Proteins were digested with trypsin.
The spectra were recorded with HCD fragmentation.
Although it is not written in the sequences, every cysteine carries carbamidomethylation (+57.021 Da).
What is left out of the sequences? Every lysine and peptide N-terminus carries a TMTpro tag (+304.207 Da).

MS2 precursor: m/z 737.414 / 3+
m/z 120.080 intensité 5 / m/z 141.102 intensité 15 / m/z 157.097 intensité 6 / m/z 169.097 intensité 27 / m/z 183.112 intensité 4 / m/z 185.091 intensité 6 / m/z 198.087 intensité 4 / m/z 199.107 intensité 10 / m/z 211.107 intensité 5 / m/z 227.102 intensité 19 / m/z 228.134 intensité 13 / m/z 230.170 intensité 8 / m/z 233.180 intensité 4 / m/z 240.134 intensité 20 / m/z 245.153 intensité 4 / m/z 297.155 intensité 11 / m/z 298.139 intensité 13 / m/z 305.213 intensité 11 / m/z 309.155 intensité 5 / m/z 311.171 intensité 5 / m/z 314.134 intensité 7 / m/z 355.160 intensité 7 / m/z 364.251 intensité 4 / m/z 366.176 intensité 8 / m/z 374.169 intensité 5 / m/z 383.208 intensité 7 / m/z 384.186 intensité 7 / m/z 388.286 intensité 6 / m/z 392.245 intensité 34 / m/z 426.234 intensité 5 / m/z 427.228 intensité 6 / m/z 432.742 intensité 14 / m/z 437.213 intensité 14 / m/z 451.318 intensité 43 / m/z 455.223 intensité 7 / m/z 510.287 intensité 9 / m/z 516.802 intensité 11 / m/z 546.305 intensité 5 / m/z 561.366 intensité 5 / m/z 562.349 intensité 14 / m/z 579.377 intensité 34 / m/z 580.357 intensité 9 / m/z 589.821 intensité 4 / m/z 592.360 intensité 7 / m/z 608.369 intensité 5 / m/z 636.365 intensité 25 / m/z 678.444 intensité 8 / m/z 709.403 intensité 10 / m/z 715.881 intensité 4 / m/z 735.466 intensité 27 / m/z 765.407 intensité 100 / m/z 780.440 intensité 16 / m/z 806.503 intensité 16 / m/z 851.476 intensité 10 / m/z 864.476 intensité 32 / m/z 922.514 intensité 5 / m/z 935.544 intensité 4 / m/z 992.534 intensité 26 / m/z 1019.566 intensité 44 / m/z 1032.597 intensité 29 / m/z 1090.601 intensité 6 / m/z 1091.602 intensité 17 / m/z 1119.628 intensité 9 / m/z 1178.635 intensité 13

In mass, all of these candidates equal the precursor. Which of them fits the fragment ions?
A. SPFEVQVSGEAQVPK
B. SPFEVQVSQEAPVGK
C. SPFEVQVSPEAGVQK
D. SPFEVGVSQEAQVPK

Which one? C, SPFEVQVSPEAGVQK. Matching b and y ions: 11 for A, 11 for B, 16 for C and 5 for D.

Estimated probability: 0.99
Ions assigned: 451.318 is y1+ | 579.377 is y2+ | 678.444 is y3+ | 735.466 is y4+ | 806.503 is y5+ | 935.544 is y6+ | 1032.597 is y7+ | 516.802 is y7++ | 1119.628 is y8+ | 392.245 is b1+ | 636.365 is b3+ | 765.407 is b4+ | 864.476 is b5+ | 992.534 is b6+ | 1091.602 is b7+ | 1178.635 is b8+ | 561.366 is y2-H2O+ | 562.349 is y2-NH3+ | 364.251 is a1+ | 608.369 is a3+ | 157.097 is int GV | 185.091 is int SP | 199.107 is int PE-CO | 227.102 is int PE | 228.134 is int VQ | 298.139 is int PEA | 314.134 is int SPE | 355.160 is int PEAG | 374.169 is int PFE | 120.080 is imm(F) | 305.213 is whole tag